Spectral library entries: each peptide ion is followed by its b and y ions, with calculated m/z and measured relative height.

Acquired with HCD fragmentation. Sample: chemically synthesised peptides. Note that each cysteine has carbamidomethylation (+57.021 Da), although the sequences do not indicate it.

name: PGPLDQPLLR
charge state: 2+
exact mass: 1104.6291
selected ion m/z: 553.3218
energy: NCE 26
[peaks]
155.081 [113] [b2]
175.119 [78] [y1]
252.134 [33] [b3]
288.203 [16] [y2]
365.218 [80] [b4]
401.287 [7] [y3]
476.285 [999] [y8(2+)]
480.245 [333] [b5]
498.340 [203] [y4]
504.795 [265] [y9(2+)]
608.304 [32] [b6]
626.398 [364] [y5]
705.357 [9] [b7]
741.425 [240] [y6]
818.441 [9] [b8]
854.509 [68] [y7]
931.525 [26] [b9]
951.562 [97] [y8]
1008.584 [160] [y9]
END

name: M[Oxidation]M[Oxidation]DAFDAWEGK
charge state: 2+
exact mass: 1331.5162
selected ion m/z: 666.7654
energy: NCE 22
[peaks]
147.113 [69] [y1]
204.134 [685] [y2]
295.078 [576] [b2]
333.177 [472] [y3]
410.105 [313] [b3]
481.142 [445] [b4]
519.256 [382] [y4]
590.293 [420] [y5]
593.248 [69] [y10(2+)]
628.211 [198] [b5]
705.320 [548] [y6]
743.237 [230] [b6]
814.275 [174] [b7]
852.389 [659] [y7]
923.426 [452] [y8]
1000.354 [127] [b8]
1038.453 [999] [y9]
1129.396 [185] [b9]
1185.488 [117] [y10]
END

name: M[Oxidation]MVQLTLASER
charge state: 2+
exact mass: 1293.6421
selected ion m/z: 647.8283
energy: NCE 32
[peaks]
175.119 [292] [y1]
279.083 [515] [b2]
304.162 [117] [y2]
378.152 [232] [b3]
391.194 [118] [y3]
462.231 [176] [y4]
575.315 [124] [y5]
676.362 [453] [y6]
789.446 [509] [y7]
917.505 [652] [y8]
1016.573 [999] [y9]
END

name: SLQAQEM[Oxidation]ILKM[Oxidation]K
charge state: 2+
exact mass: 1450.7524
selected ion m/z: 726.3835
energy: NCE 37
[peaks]
147.113 [616] [y1]
201.123 [970] [b2]
294.148 [999] [y2]
329.182 [549] [b3]
400.219 [287] [b4]
422.243 [699] [y3]
535.327 [470] [y4]
653.331 [188] [b11(2+)]
795.447 [160] [y6]
1123.585 [262] [y9]
END

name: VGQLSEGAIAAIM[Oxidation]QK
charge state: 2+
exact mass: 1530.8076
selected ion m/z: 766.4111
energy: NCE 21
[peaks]
147.113 [65] [y1]
157.097 [18] [b2]
275.171 [128] [y2]
285.156 [657] [b3]
398.240 [430] [b4]
422.207 [703] [y3]
431.247 [10] [y8(2+)]
485.272 [179] [b5]
535.291 [402] [y4]
567.795 [8] [y11(2+)]
606.328 [670] [y5]
614.314 [365] [b6]
624.337 [55] [y12(2+)]
671.336 [104] [b7]
677.365 [999] [y6]
688.366 [219] [y13(2+)]
716.877 [129] [y14(2+)]
742.373 [350] [b8]
790.449 [529] [y7]
855.457 [476] [b9]
861.486 [197] [y8]
918.508 [811] [y9]
926.494 [317] [b10]
997.531 [222] [b11]
1047.550 [408] [y10]
1110.615 [241] [b12]
1134.582 [733] [y11]
1247.666 [242] [y12]
1257.651 [52] [b13]
1385.709 [31] [b14]
END

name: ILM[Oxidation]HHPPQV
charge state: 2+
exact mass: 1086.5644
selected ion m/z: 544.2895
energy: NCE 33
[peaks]
118.086 [19] [y1]
227.175 [149] [b2]
246.145 [35] [y2]
324.668 [11] [b5(2+)]
343.198 [185] [y3]
357.688 [14] [y6(2+)]
373.194 [25] [b6(2+)]
374.211 [49] [b3]
421.721 [22] [b7(2+)]
431.205 [79] [y7(2+)]
440.250 [999] [y4]
485.750 [136] [b8(2+)]
487.747 [168] [y8(2+)]
511.270 [59] [b4]
577.309 [100] [y5]
648.329 [215] [b5]
714.368 [90] [y6]
745.381 [28] [b6]
861.404 [144] [y7]
974.488 [45] [y8]
END

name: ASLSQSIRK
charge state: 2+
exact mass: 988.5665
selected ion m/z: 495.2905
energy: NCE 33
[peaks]
147.113 [754] [y1]
159.076 [208] [b2]
359.714 [319] [y6(2+)]
416.256 [205] [y7(2+)]
459.772 [420] [y8(2+)]
503.330 [272] [y4]
631.389 [285] [y5]
718.421 [999] [y6]
831.505 [400] [y7]
END

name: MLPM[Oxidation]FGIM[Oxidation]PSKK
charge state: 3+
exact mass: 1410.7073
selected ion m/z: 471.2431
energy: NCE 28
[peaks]
147.113 [35] [y1]
230.150 [13] [y4(2+)]
245.132 [126] [b2]
275.208 [12] [y2]
303.668 [18] [y5(2+)]
362.240 [7] [y3]
388.720 [4] [y7(2+)]
459.293 [174] [y4]
462.255 [21] [y8(2+)]
489.220 [5] [b4]
535.772 [47] [y9(2+)]
584.299 [999] [y10(2+)]
606.328 [38] [y5]
640.841 [55] [y11(2+)]
693.310 [10] [b6]
719.412 [11] [y6]
776.433 [31] [y7]
806.394 [9] [b7]
923.502 [69] [y8]
1070.537 [11] [y9]
END

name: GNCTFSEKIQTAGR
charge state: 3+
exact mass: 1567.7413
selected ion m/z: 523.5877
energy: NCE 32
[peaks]
172.072 [252] [b2]
175.119 [55] [y1]
232.140 [70] [y2]
266.646 [7] [y5(2+)]
303.178 [123] [y3]
323.188 [11] [y6(2+)]
332.102 [147] [b3]
387.235 [209] [y7(2+)]
404.225 [361] [y4]
451.756 [105] [y8(2+)]
495.272 [670] [y9(2+)]
532.284 [568] [y5]
568.807 [999] [y10(2+)]
619.330 [675] [y11(2+)]
645.368 [501] [y6]
699.346 [488] [y12(2+)]
773.463 [170] [y7]
796.293 [7] [b7]
902.505 [83] [y8]
989.537 [159] [y9]
1037.472 [12] [b9]
1136.606 [46] [y10]
END

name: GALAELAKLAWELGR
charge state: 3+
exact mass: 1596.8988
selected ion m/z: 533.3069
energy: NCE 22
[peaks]
129.066 [60] [b2]
232.140 [39] [y2]
242.150 [267] [b3]
313.187 [129] [b4]
330.677 [115] [y5(2+)]
345.224 [75] [y3]
377.727 [68] [b8(2+)]
442.230 [50] [b5]
469.787 [86] [b10(2+)]
474.267 [151] [y4]
486.785 [47] [y8(2+)]
522.303 [201] [y9(2+)]
555.314 [55] [b6]
578.846 [314] [y10(2+)]
626.351 [49] [b7]
643.367 [838] [y11(2+)]
660.346 [216] [y5]
678.885 [999] [y12(2+)]
731.383 [68] [y6]
735.427 [302] [y13(2+)]
754.446 [38] [b8]
867.530 [72] [b9]
938.567 [79] [b10]
END

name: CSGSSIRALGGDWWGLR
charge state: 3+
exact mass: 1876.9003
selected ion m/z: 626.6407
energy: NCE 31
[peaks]
175.119 [54] [y1]
248.070 [84] [b2]
305.091 [13] [b3]
345.224 [82] [y3]
359.195 [20] [y5(2+)]
466.735 [360] [b9(2+)]
531.304 [114] [y4]
643.841 [21] [y11(2+)]
700.383 [74] [y12(2+)]
717.383 [153] [y5]
743.899 [154] [y13(2+)]
787.415 [334] [y14(2+)]
815.926 [999] [y15(2+)]
819.378 [15] [b8]
859.442 [441] [y16(2+)]
889.432 [19] [y7]
932.462 [329] [b9]
END

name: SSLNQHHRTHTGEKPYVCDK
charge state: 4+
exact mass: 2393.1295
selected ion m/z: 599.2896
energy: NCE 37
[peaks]
147.113 [412] [y1]
175.071 [204] [b2]
262.140 [299] [y2]
391.181 [504] [y6(2+)]
422.170 [602] [y3]
521.239 [382] [y4]
530.257 [248] [b5]
598.784 [273] [y10(2+)]
599.795 [456] [b10(2+)]
684.302 [656] [y5]
703.001 [176] [y17(3+)]
740.696 [344] [y18(3+)]
743.351 [319] [b13(2+)]
781.355 [999] [y6]
END

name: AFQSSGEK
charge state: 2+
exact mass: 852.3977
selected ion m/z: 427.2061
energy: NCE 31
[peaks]
147.113 [269] [y1]
219.113 [244] [b2]
276.155 [87] [y2]
318.153 [11] [y6(2+)]
333.177 [245] [y3]
347.171 [9] [b3]
391.688 [58] [y7(2+)]
420.209 [371] [y4]
507.241 [999] [y5]
635.299 [854] [y6]
782.368 [151] [y7]
END

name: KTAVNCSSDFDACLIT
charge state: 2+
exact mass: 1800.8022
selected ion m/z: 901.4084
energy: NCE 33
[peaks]
120.066 [123] [y1]
230.150 [97] [b2]
233.150 [572] [y2]
301.187 [132] [b3]
400.255 [711] [b4]
482.214 [223] [b9(2+)]
514.298 [201] [b5]
555.748 [121] [b10(2+)]
613.261 [999] [b11(2+)]
648.780 [399] [b12(2+)]
674.329 [282] [b6]
728.795 [105] [b13(2+)]
761.361 [252] [b7]
848.393 [236] [b8]
963.420 [765] [b9]
1110.488 [346] [b10]
1225.515 [414] [b11]
1296.552 [663] [b12]
1456.583 [172] [b13]
1569.667 [92] [b14]
END